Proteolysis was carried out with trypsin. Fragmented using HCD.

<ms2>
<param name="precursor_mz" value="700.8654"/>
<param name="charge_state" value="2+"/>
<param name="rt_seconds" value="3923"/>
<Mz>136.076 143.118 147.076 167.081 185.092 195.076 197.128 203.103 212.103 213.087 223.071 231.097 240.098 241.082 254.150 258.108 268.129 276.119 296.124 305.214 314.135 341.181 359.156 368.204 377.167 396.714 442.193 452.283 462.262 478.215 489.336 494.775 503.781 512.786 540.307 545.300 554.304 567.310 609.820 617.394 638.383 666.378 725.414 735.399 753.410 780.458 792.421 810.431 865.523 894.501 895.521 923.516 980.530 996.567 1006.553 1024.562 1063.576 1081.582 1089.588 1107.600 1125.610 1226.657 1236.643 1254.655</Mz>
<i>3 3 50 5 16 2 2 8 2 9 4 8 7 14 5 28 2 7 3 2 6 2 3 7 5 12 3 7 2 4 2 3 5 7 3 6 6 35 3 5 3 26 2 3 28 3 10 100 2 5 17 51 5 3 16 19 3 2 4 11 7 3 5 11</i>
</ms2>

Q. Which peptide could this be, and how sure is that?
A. [+304.2071]-FDVSGLTTEQ
Posterior probability: 99%

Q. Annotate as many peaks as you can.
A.
147.076: y1
276.119: y2
377.167: y3
478.215: y4
452.283: b1
567.310: b2
666.378: b3
753.410: b4
810.431: b5
923.516: b6
1024.562: b7
1125.610: b8
1254.655: b9
258.108: y2-H2O
359.156: y3-H2O
735.399: b4-H2O
792.421: b5-H2O
1006.553: b7-H2O
1107.600: b8-H2O
1236.643: b9-H2O
638.383: a3
725.414: a4
895.521: a6
996.567: a7
1226.657: a9
185.092: int(TT-H2O)
203.103: int(TT)
213.087: int(TE-H2O)
231.097: int(TE)
305.214: intact tag

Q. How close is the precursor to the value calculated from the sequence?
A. The calculated m/z equals 700.8651; accordingly, the error equals +0.5 ppm.

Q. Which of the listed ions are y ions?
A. y1, y2, y3 and y4.

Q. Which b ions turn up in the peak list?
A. b1, b2, b3, b4, b5, b6, b7, b8 and b9.